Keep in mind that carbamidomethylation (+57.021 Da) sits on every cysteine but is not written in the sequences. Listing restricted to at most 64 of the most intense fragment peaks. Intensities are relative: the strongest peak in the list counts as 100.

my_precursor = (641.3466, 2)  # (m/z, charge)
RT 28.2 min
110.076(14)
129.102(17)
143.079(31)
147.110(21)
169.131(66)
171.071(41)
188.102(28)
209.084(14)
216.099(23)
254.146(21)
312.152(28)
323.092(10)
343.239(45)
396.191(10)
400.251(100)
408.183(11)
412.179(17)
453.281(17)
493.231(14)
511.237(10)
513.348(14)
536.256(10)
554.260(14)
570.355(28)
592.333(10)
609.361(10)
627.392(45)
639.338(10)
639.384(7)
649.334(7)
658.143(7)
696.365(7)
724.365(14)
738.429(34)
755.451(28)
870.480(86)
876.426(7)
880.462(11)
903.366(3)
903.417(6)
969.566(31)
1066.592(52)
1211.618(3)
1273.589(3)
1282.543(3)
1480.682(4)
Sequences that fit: {"NTPVDQGGIGPVK": "99%"}
Modified residues: none; Molecular formula: C55H92N16O19; Theoretical neutral mass: 1280.6725 Da; Error: +4.8 ppm; Share of listed intensity explained: 57%; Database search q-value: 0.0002; Measured neutral mass: 1280.679 Da
What each peak is: y_1-H2O 129.102 | y_1 147.110 | a_2 188.102 | b_2 216.099 | y_3 343.239 | y_4 400.251 | y_5 513.348 | internal PVDQGG 554.260 | y_6 570.355 | y_7 627.392 | y_8-NH3 738.429 | y_8 755.451 | y_9 870.480 | y_10 969.566 | y_11 1066.592

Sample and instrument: Phosphopeptide enrichment by HAMMOC (hydroxy acid-modified metal oxide chromatography) followed by LC-MS/MS; some runs analyse a precipitate fraction. Proteins were cut into peptides with trypsin.